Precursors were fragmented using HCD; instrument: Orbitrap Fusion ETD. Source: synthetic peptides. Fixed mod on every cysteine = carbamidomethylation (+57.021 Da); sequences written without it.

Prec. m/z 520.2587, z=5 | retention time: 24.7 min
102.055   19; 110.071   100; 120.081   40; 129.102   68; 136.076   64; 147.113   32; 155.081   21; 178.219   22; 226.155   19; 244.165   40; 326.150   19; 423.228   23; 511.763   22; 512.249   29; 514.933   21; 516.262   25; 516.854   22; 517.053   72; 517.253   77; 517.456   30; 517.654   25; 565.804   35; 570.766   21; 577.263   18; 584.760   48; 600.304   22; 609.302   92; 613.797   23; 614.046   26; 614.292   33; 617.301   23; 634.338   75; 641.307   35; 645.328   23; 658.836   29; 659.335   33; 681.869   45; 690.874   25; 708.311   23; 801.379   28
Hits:
1) KQDEYHMVHLVCTSRTPPSSPK: very likely, 90%
Precursor mass error: +1.7 ppm; Explained intensity: 47%; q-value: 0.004; Measured neutral mass: 2596.257 Da
Matched peaks: [(110.071, "imm(H)"), (609.302, "y11(2+)"), (129.102, "y1-18"), (136.076, "imm(Y)"), (584.760, "b9(2+)"), (120.081, "b2-18(2+)"), (244.165, "y2"), (641.307, "b10(2+)"), (659.335, "y12(2+) isotope"), (147.113, "y1"), (658.836, "y12(2+)"), (645.328, "y17(3+)"), (600.304, "y11-18(2+)"), (516.854, "precursor-17(5+)"), (102.055, "imm(E)"), (226.155, "y2-18")]